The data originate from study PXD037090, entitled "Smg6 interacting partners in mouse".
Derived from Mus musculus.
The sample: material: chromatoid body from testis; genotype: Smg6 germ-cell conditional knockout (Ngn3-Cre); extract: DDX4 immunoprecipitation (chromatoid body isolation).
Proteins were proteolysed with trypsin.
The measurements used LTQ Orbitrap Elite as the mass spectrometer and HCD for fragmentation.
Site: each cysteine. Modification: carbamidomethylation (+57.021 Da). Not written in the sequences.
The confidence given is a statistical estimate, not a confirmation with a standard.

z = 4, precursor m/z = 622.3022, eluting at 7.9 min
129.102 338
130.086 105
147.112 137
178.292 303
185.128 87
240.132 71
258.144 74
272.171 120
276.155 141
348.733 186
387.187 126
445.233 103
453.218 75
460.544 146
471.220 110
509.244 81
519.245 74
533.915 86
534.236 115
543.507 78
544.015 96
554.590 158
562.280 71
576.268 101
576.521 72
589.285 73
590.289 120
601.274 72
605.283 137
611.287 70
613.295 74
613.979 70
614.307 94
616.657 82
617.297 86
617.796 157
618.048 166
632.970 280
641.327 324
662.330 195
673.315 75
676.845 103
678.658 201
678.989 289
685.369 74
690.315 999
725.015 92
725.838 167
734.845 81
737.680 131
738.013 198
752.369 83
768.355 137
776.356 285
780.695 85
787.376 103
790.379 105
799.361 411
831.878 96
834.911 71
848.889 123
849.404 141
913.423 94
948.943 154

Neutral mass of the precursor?
Subtract 1.00728 from the m/z and multiply the result by 4: 2485.180 Da.

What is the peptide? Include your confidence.
ALMHHPDRHSGASAEVQKEEEK
Chance of being right: 99%

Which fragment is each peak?
129.10 is y1-H2O | 130.09 is y1-NH3 | 147.11 is y1 | 185.13 is b2 | 258.14 is y2-H2O | 276.16 is y2 | 387.19 is y3-H2O | 445.23 is y7 2+ | 471.22 is b8-NH3 2+ | 519.25 is internal LMHH | 534.24 is y4 | 543.51 is y19 4+ | 562.28 is y15 3+ | 576.27 is y20 4+ | 576.52 is y20 4+ M+1 | 590.29 is b5 | 611.29 is b11-H2O 2+ | 617.80 is precursor-H2O 4+ | 618.05 is precursor-NH3 4+ | 632.97 is y17 3+ | 662.33 is y5 | 678.66 is y18 3+ | 678.99 is y18 3+ M+1 | 690.32 is b13-H2O 2+ | 725.84 is b14-H2O 2+ | 734.85 is b14 2+ | 737.68 is b20 3+ | 738.01 is b20 3+ M+1 | 780.70 is b21 3+ | 790.38 is y6 | 799.36 is b15 2+ | 848.89 is b16 2+ | 948.94 is y17 2+